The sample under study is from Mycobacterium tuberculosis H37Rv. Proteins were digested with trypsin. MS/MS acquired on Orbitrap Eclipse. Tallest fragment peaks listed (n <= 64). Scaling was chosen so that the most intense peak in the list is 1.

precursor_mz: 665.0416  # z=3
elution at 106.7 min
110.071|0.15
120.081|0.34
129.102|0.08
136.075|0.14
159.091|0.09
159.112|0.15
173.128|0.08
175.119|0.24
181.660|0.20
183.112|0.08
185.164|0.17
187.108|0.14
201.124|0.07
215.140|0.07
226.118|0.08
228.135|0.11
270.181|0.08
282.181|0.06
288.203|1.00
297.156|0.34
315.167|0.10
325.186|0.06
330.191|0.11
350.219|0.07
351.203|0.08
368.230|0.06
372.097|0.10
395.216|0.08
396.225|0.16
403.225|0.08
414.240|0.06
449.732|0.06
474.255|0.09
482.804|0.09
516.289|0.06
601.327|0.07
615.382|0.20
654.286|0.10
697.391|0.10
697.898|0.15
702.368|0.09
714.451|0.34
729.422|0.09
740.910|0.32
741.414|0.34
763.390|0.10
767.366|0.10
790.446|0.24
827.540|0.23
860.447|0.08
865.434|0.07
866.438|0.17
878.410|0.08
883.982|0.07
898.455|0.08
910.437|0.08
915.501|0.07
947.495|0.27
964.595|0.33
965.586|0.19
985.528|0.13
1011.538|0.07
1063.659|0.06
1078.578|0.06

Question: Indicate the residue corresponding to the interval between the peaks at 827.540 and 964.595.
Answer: Gap 137.055: histidine (H), residue mass 137.059.

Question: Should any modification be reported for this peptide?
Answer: No, there is none to report.

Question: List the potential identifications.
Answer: {"AGVSVVSGGTDVHLVLVDLR": "near certain, 99%"}

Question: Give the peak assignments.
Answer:
y1 175.119
y2 288.203
y3 403.225
y5 615.382
y6 714.451
y7 827.540
y8 964.595
y8^2 482.804
y9 1063.659
y13^2 697.391
y14^2 740.910
y15^2 790.446
b3 228.135
b4 315.167
b5 414.240
b4-18 297.156
b5-18 396.225
int(VS-28) 159.112
int(VS) 187.108
int(VHL) 350.219
H immonium 110.071
y13^2 M+1 697.898
y14^2 M+1 741.414

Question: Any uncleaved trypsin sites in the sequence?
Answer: Zero.

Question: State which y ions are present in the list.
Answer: y1, y2, y3, y5, y6, y7, y8, y9, y13, y14 and y15.

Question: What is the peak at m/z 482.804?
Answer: The peak at m/z 482.804 comes from y8^2, that is, the last 8 residues (HLVLVDLR), charge 2+.

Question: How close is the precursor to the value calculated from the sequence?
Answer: The m/z calculates to 665.0407, so the error is +1.3 ppm.